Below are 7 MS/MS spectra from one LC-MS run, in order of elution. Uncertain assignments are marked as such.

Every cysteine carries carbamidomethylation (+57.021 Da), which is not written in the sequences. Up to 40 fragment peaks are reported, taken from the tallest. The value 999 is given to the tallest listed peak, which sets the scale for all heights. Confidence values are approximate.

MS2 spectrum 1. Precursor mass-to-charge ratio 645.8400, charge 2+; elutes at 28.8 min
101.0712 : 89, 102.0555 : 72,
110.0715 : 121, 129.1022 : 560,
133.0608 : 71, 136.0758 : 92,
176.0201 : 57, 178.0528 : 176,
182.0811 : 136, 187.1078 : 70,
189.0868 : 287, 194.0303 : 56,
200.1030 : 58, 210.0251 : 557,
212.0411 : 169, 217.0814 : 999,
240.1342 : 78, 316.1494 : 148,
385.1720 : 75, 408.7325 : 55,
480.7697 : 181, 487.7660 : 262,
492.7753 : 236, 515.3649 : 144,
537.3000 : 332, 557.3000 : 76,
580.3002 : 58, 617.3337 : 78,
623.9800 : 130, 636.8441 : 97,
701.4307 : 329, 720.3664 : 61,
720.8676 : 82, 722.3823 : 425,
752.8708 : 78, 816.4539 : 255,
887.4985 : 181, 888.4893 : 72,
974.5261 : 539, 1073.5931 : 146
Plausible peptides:
1. SEVSADGEKRVL via the M+1 peak - almost certain, 99%
Monoisotopic mass: 1288.6623 Da
Order not fixed by the main ion series: S1-E2, G7-E8, K9-L12
Labelled peaks: 217.0814 b2, 974.5261 y9, 537.3000 y10++, 701.4307 y6, 189.0868 a2, 487.7660 y9++, 816.4539 y7, 887.4985 y8, 316.1494 b3, 1073.5931 y10, 515.3649 y4, 385.1720 b4-H2O, 102.0555 Imm-E, 187.1078 int VS, 408.7325 y7++

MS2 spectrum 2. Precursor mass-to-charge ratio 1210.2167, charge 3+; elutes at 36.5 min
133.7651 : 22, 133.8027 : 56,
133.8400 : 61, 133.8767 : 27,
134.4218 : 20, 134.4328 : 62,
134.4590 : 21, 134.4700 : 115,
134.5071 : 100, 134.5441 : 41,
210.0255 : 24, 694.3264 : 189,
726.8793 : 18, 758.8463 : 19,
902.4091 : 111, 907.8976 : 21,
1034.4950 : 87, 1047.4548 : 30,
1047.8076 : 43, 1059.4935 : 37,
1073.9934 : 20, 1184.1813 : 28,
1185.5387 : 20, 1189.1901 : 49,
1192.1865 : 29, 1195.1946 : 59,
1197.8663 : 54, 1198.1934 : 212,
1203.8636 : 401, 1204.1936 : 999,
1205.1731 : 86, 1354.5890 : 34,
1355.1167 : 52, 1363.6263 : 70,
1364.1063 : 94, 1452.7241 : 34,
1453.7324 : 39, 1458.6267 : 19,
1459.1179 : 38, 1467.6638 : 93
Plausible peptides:
1. KTEEGEIDYSAEEGENRREATPRGGGDGGGGGRSF via the M+1 peak - about even, 60%
2. something else - about even, 40%
Labelled peaks: 1204.1936 parent-NH3+++, 1203.8636 parent-H2O+++, 694.3264 y8, 902.4091 b8, 1467.6638 b27++, 1363.6263 y27++, 1355.1167 y27-NH3++, 1459.1179 b27-NH3++, 1354.5890 y27-H2O++, 1047.4548 b18++, 1073.9934 y22++, 1458.6267 b27-H2O++, 758.8463 y17-H2O++

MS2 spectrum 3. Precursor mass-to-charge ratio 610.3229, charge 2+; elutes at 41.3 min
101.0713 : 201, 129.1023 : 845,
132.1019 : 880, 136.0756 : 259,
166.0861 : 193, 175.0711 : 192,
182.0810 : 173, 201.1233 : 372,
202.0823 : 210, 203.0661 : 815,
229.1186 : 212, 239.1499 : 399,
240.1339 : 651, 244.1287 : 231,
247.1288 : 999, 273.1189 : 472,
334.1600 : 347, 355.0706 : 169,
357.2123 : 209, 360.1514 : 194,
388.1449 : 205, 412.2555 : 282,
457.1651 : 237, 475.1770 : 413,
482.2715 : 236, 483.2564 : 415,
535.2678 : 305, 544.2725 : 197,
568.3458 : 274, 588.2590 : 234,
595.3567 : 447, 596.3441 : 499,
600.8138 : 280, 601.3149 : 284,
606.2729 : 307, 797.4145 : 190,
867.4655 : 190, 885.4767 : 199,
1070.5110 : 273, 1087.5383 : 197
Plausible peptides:
1. QKSGVISGGASDL via the M+1 peak - highly likely, 90%
Monoisotopic mass: 1217.6252 Da
Order not fixed by the main ion series: Q1-I6, S7-A10
Labelled peaks: 247.1288 y2, 132.1019 y1, 203.0661 int SD, 240.1339 b2-NH3, 596.3441 b6-NH3, 273.1189 int SGGA, 595.3567 b6-H2O, 483.2564 b5-NH3, 239.1499 b2-H2O, 201.1233 int IS, 334.1600 y3, 606.2729 y7, 535.2678 b12-H2O++, 601.3149 parent-H2O++ 13C, 600.8138 parent-H2O++, 1070.5110 b12-NH3, 482.2715 b5-H2O, 588.2590 y7-H2O, 244.1287 int SGV, 229.1186 y2-H2O, 202.0823 int SGG, 357.2123 int SGVI, 101.0713 a1, 885.4767 b10, 1087.5383 b12, 544.2725 b12++, 175.0711 int SD-CO, 797.4145 b9-NH3, 867.4655 b10-H2O

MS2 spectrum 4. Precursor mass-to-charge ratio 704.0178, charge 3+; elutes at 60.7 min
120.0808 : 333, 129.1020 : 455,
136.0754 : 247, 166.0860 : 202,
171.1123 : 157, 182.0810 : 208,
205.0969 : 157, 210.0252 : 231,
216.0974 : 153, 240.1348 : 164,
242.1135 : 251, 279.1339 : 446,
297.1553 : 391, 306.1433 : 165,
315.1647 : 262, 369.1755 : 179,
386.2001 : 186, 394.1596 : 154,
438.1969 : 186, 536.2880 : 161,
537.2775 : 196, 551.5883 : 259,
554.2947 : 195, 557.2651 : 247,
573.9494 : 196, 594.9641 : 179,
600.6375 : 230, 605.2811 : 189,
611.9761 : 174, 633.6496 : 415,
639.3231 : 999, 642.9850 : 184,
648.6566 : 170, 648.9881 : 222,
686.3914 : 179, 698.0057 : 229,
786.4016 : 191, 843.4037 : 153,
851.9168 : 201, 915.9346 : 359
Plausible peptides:
1. SGPMGSGMRERIGSKGNQIF via the M+1 peak - about even, 60%
2. something else - about even, 40%
Labelled peaks: 915.9346 b18++, 120.0808 Imm-F, 242.1135 b3, 698.0057 parent-NH3+++, 166.0860 y1, 851.9168 b17++, 843.4037 b17-NH3++

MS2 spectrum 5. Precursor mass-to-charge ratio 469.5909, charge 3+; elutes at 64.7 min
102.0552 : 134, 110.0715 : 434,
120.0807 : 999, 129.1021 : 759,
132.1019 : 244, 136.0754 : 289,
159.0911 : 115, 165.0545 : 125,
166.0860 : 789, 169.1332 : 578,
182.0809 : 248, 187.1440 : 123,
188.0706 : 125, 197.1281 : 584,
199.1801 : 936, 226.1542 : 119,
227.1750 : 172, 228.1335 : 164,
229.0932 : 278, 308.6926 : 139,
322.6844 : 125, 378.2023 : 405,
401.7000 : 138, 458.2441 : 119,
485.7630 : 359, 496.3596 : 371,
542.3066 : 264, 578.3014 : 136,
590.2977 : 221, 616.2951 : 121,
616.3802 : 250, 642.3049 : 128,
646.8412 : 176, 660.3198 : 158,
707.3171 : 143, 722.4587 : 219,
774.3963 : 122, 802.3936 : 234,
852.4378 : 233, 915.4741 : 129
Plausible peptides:
1. LLNNVHLSHPVY via the M+1 peak - highly likely, 90%
Monoisotopic mass: 1404.7514 Da
Order not fixed by the main ion series: N3-V5, H6-H9, P10-V11
Labelled peaks: 199.1801 a2, 110.0715 Imm-H, 378.2023 y3, 136.0754 Imm-Y, 182.0809 y1, 852.4378 y7, 590.2977 y10++, 646.8412 y11++, 227.1750 b2

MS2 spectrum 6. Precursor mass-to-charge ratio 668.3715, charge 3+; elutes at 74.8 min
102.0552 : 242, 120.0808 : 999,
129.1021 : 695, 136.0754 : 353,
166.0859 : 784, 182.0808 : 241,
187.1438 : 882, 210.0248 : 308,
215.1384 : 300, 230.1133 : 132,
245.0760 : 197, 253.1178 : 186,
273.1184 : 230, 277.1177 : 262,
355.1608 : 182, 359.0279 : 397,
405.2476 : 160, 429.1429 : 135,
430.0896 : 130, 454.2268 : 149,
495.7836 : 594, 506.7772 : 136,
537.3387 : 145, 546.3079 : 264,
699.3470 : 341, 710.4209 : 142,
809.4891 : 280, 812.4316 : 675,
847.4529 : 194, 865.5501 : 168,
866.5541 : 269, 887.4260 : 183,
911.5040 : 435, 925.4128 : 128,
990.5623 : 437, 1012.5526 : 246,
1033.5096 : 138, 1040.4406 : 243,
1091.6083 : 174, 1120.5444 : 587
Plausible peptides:
1. KPVGMADLVTPEQVKKVY via the M+1 peak - highly likely, 90%
Monoisotopic mass: 2001.0969 Da
Order not fixed by the main ion series: K1-D7, P11-V14, K15-V17
Labelled peaks: 812.4316 b8, 495.7836 y8++, 990.5623 y8, 911.5040 b9, 136.0754 Imm-Y, 699.3470 b7, 546.3079 y9++, 1012.5526 b10, 102.0552 Imm-E, 182.0808 y1, 355.1608 int PEQ, 1091.6083 y9, 454.2268 int PEQV, 537.3387 y4, 710.4209 int PEQVKK, 506.7772 b10++

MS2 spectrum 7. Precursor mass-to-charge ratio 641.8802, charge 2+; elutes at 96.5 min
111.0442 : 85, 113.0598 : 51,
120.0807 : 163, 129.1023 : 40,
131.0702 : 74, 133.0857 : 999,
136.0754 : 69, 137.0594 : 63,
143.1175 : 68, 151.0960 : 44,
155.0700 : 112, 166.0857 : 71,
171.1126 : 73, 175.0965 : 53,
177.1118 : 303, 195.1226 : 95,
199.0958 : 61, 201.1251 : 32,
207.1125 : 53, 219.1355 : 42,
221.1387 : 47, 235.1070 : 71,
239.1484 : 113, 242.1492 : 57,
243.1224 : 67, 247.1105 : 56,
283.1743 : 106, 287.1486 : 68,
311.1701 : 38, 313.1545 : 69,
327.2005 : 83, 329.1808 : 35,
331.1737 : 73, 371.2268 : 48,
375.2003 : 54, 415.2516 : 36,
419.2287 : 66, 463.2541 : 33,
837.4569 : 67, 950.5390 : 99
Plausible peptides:
1. LGGRDAGPLLISL via the M+1 peak - more likely than not, 70%
2. something else - less likely, 30%
Labelled peaks: 950.5390 b10, 171.1126 b2, 143.1175 a2, 837.4569 b9, 419.2287 b9++, 219.1355 y2, 201.1251 y2-H2O

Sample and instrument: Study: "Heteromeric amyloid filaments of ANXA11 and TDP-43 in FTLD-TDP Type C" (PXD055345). organism=Homo sapiens. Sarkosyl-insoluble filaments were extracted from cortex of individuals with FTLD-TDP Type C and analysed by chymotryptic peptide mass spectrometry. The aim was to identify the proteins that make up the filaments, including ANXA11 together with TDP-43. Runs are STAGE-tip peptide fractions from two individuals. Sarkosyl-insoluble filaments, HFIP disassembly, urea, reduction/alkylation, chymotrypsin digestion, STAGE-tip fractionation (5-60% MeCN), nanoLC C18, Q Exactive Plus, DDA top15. The sample: material: prefrontal cortex, sarkosyl-insoluble filament extract; clinical group: FTLD-TDP type C; extract: sarkosyl-insoluble, chymotrypsin digest; fraction: 1. The proteins underwent chymotrypsin digestion. The instrument was Q Exactive Plus, and the fragmentation method was HCD.